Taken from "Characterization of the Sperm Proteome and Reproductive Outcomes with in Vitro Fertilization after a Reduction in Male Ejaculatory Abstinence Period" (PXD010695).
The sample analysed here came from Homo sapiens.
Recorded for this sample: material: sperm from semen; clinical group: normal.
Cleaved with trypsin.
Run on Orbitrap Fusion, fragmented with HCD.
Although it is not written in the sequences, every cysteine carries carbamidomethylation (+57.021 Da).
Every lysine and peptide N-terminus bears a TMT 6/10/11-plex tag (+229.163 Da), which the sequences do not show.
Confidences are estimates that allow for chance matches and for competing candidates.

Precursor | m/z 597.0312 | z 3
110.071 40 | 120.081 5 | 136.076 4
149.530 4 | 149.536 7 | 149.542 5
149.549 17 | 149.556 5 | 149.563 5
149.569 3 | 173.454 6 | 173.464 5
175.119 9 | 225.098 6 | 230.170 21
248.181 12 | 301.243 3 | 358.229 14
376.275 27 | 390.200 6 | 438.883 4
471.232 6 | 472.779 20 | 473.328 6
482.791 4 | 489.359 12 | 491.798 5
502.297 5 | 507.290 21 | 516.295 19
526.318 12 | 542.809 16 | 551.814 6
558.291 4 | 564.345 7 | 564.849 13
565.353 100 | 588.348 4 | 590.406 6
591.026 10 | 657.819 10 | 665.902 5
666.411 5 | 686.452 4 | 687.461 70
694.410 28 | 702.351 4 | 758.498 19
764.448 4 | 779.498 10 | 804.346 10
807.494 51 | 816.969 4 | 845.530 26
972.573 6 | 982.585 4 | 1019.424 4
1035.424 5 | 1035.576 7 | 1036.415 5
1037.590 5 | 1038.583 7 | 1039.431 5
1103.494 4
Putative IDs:
- QPAPAIHSAPTIK | 99%
Modifications: only the fixed ones
Precursor mass error: +3.0 ppm
Bond coverage: 10 of 12
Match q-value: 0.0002
From protein: HEAT repeat-containing protein 5B (HEATR5B, Q9P2D3)
Residues: 2053-2065
Protein's organism: Homo sapiens
Neutral mass: 1788.072 Da
Peak annotations:
110.071 40 <Imm-H> | 120.081 5 <none> | 136.076 4 <none>
149.530 4 <none> | 149.536 7 <none> | 149.542 5 <none>
149.549 17 <none> | 149.556 5 <none> | 149.563 5 <none>
149.569 3 <none> | 173.454 6 <none> | 173.464 5 <none>
175.119 9 <none> | 225.098 6 <int. HS> | 230.170 21 <intact tag>
248.181 12 <none> | 301.243 3 <none> | 358.229 14 <b1>
376.275 27 <y1> | 390.200 6 <none> | 438.883 4 <none>
471.232 6 <none> | 472.779 20 <b7++> | 473.328 6 <none>
482.791 4 <y7-H2O++> | 489.359 12 <y2> | 491.798 5 <y7++>
502.297 5 <none> | 507.290 21 <b8-H2O++> | 516.295 19 <b8++>
526.318 12 <b3> | 542.809 16 <b9-H2O++> | 551.814 6 <b9++>
558.291 4 <none> | 564.345 7 <none> | 564.849 13 <none>
565.353 100 <none> | 588.348 4 <none> | 590.406 6 <y3>
591.026 10 <prec-H2O+++> | 657.819 10 <none> | 665.902 5 <none>
666.411 5 <a5> | 686.452 4 <none> | 687.461 70 <y4>
694.410 28 <b5> | 702.351 4 <none> | 758.498 19 <y5>
764.448 4 <none> | 779.498 10 <a6> | 804.346 10 <none>
807.494 51 <b6> | 816.969 4 <none> | 845.530 26 <y6>
972.573 6 <none> | 982.585 4 <y7> | 1019.424 4 <none>
1035.424 5 <none> | 1035.576 7 <none> | 1036.415 5 <none>
1037.590 5 <none> | 1038.583 7 <none> | 1039.431 5 <none>
1103.494 4 <none>